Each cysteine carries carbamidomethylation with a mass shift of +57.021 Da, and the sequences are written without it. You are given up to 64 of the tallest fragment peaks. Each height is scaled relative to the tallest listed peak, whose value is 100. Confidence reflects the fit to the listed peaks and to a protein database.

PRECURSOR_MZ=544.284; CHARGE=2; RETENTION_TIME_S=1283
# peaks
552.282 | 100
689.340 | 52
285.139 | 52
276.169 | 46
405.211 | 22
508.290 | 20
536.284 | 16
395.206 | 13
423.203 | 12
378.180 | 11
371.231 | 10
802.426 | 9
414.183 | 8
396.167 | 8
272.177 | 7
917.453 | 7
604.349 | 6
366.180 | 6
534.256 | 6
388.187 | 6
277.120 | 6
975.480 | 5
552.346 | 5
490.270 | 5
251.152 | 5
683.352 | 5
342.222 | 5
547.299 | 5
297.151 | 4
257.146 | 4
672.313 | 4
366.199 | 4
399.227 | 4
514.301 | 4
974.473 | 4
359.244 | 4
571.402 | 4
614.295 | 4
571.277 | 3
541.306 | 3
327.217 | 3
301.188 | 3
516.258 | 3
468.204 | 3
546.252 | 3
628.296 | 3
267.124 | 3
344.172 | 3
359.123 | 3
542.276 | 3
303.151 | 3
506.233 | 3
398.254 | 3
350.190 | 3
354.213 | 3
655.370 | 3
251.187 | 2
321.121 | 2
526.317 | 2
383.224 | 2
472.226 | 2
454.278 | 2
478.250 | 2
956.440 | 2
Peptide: IGDLHFETR
Probability correct: 99%
Modified residues: none | Calculated monoisotopic mass: 1086.5458 Da | Share of listed intensity explained: 68% | From protein: Predicted protein (LOC123427142, F2DY97) | Position in protein: 53-61 | Species: Hordeum vulgare | Stretches of unproven order: T8-R9
Peak labels: 276.17 -> y2 +TR | 405.21 -> y3 +E | 552.28 -> y4 +F | 689.34 -> y5 +H | 802.43 -> y6 +L | 917.45 -> y7 +D | 974.47 -> y8 +G | 399.23 -> b4 | 536.28 -> b5 +H | 683.35 -> b6 +F | 388.19 -> y3-NH3 | 672.31 -> y5-NH3 | 371.23 -> a4 | 508.29 -> a5 | 251.15 -> LH internal | 277.12 -> FE internal | 285.14 -> HF internal | 366.18 -> DLH internal | 423.20 -> GDLH internal

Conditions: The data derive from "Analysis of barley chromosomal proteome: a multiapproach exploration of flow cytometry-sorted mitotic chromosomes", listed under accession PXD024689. The sample was prepared from Hordeum vulgare. Formaldehyde-fixed flow-sorted chromosomes were decrosslinked by heat, DNA digested by nuclease, proteins digested with trypsin in-gel or in-solution, peptides fractionated by SCX or reversed-phase microgradient, then nanoLC-MS/MS on a maXis UHR-Q-TOF, top-5 data-dependent CID. Sample details: strain: Morex. The digestion used trypsin. These spectra were measured on maXis.